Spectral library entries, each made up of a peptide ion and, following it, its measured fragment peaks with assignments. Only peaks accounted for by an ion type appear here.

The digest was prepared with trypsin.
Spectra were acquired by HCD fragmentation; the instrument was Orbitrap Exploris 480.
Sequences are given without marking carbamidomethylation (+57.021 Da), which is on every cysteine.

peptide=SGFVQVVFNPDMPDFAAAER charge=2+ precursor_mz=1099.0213
mz[120.081]=26 = immonium F,
mz[175.119]=9 = y1+,
mz[200.139]=5 = int VQ-CO,
mz[228.134]=18 = int VQ,
mz[292.129]=39 = b3+,
mz[304.163]=4 = y2+,
mz[327.203]=13 = int VQV,
mz[363.202]=11 = a4+,
mz[375.200]=10 = y3+,
mz[391.198]=25 = b4+,
mz[446.237]=6 = y4+,
mz[474.271]=4 = int FVQV,
mz[491.262]=5 = a5+,
mz[501.246]=7 = b5-H2O+,
mz[502.228]=15 = b5-NH3+,
mz[517.273]=6 = y5+,
mz[519.256]=24 = b5+,
mz[590.329]=7 = a6+,
mz[600.313]=9 = b6-H2O+,
mz[601.299]=10 = b6-NH3+,
mz[618.324]=31 = b6+,
mz[664.341]=31 = y6+,
mz[717.393]=11 = b7+,
mz[864.462]=4 = b8+,
mz[876.419]=34 = y8+,
mz[1007.460]=52 = y9+,
mz[1122.489]=8 = y10+,
mz[1219.540]=100 = y11+,
mz[1316.556]=4 = y12-NH3+,
mz[1333.583]=36 = y12+,
mz[1480.651]=48 = y13+,
mz[1579.719]=29 = y14+,
mz[1678.788]=9 = y15+
Confidence in the match: 99%

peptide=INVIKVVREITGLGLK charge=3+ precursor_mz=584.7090
mz[129.102]=47 = y1-H2O+,
mz[130.086]=26 = y1-NH3+,
mz[147.113]=38 = y1+,
mz[186.124]=22 = int NV-CO,
mz[200.139]=10 = a2+,
mz[211.108]=12 = b2-NH3+,
mz[214.119]=18 = int NV,
mz[228.135]=92 = b2+,
mz[242.187]=6 = y2-H2O+,
mz[260.198]=9 = y2+,
mz[317.219]=20 = y3+,
mz[327.202]=32 = b3+,
mz[487.324]=9 = y5+,
mz[543.337]=6 = y10++,
mz[547.013]=20 = y15+++,
mz[579.033]=6 = precursor-NH3+++,
mz[588.372]=9 = y6+,
mz[592.871]=25 = y11++,
mz[633.399]=6 = b11++,
mz[656.918]=67 = y12++,
mz[661.911]=7 = b12++,
mz[713.460]=100 = y13++,
mz[718.449]=6 = b13++,
mz[718.952]=6 = b13++ isotope,
mz[746.964]=8 = b14++,
mz[762.995]=65 = y14++,
mz[811.504]=14 = y15-NH3++,
mz[820.016]=57 = y15++,
mz[820.517]=65 = y15++ isotope,
mz[1085.661]=7 = y10+,
mz[1166.725]=14 = y11-H2O+,
mz[1184.733]=13 = y11+,
mz[1265.795]=8 = b11+,
mz[1312.830]=6 = y12+
Confidence in the match: 99%

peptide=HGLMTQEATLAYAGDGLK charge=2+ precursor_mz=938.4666
mz[110.071]=100 = immonium H,
mz[129.102]=46 = y1-H2O+,
mz[130.086]=25 = y1-NH3+,
mz[136.076]=35 = immonium Y,
mz[147.113]=55 = y1+,
mz[195.088]=97 = b2+,
mz[290.162]=40 = b3-H2O+,
mz[308.172]=73 = b3+,
mz[317.218]=54 = y3+,
mz[439.212]=39 = b4+,
mz[489.267]=52 = y5+,
mz[522.250]=19 = b5-H2O+,
mz[532.763]=18 = b10-H2O++,
mz[560.304]=51 = y6+,
mz[668.316]=16 = b6+,
mz[723.368]=47 = y7+,
mz[794.404]=47 = y8+,
mz[797.360]=26 = b7+,
mz[868.398]=18 = b8+,
mz[907.490]=23 = y9+,
mz[929.463]=39 = precursor-H2O++,
mz[951.434]=19 = b9-H2O+,
mz[969.446]=20 = b9+,
mz[1008.536]=27 = y10+,
mz[1079.575]=35 = y11+,
mz[1082.533]=19 = b10+,
mz[1153.567]=41 = b11+,
mz[1208.616]=33 = y12+,
mz[1316.631]=17 = b12+,
mz[1336.675]=17 = y13+,
mz[1437.721]=36 = y14+,
mz[1568.763]=22 = y15+
Confidence in the match: 99%

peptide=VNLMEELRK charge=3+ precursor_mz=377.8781
mz[129.102]=18 = y1-H2O+,
mz[130.086]=8 = y1-NH3+,
mz[147.113]=11 = y1+,
mz[197.092]=8 = b2-NH3+,
mz[200.139]=75 = y3-NH3++,
mz[214.119]=18 = b2+,
mz[228.135]=20 = int NL,
mz[261.091]=8 = int ME,
mz[303.214]=9 = y2+,
mz[328.690]=11 = y5-H2O++,
mz[337.695]=6 = y5++,
mz[403.215]=18 = y6++,
mz[416.298]=28 = y3+,
mz[459.756]=12 = y7++,
mz[508.265]=13 = y8-NH3++,
mz[516.779]=7 = y8++,
mz[528.276]=6 = int EELR,
mz[545.341]=32 = y4+,
mz[656.371]=13 = y5-H2O+,
mz[674.382]=100 = y5+,
mz[805.423]=95 = y6+
Confidence in the match: 99%

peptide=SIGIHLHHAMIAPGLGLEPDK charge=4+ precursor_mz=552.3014
mz[110.071]=44 = immonium H,
mz[129.102]=51 = y1-H2O+,
mz[130.086]=20 = y1-NH3+,
mz[143.118]=42 = int IG-CO,
mz[147.113]=45 = y1+,
mz[155.081]=18 = int PG,
mz[171.113]=27 = int IG,
mz[173.128]=47 = a2+,
mz[201.124]=26 = b2+,
mz[226.119]=14 = int APG,
mz[262.140]=18 = y2+,
mz[359.193]=100 = y3+,
mz[448.249]=15 = b8++,
mz[470.225]=35 = y4-H2O+,
mz[483.767]=61 = b9++,
mz[488.233]=23 = y4+,
mz[549.287]=80 = b10++,
mz[605.829]=49 = b11++,
mz[641.348]=67 = b12++,
mz[658.341]=71 = y6+,
mz[718.385]=26 = b14++,
mz[828.445]=17 = y8+
Confidence in the match: 99%